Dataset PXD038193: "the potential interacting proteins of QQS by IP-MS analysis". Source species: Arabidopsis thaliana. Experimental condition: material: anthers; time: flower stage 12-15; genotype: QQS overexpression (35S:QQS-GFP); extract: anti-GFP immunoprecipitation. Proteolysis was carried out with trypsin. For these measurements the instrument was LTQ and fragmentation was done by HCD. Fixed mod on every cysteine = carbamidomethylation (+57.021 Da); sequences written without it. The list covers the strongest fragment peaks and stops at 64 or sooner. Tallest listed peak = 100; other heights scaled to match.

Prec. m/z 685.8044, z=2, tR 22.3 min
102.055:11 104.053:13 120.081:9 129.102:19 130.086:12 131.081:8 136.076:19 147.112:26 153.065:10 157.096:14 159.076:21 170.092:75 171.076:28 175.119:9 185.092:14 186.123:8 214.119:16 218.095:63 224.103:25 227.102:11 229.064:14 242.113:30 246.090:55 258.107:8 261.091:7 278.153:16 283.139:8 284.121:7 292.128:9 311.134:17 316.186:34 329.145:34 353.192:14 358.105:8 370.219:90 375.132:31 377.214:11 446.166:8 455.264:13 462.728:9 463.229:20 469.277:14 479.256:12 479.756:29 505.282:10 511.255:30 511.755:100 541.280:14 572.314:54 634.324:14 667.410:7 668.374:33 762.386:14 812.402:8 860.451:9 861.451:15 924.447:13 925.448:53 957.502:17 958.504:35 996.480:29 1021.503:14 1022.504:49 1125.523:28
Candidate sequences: {"NMEAYQEQVMK": "99%"}
Elemental formula: C57H91N15O20S2
Intensity explained: 32%
Bond coverage: 8 of 10
Neutral mass: 1369.594 Da
Order not fixed by the main ion series: N1-M2, Q8-V9
Fragment assignments:
218.095: a2
246.090: b2
925.448: y7
375.132: b3
996.480: y8
1125.523: y9
147.112: y1
463.229: y7^2+
129.102: y1-H2O
136.076: imm. Y
278.153: y2
229.064: b2-NH3
634.324: y5
762.386: y6
104.053: imm. M
130.086: y1-NH3
102.055: imm. E
505.282: y4
446.166: b4
358.105: b3-NH3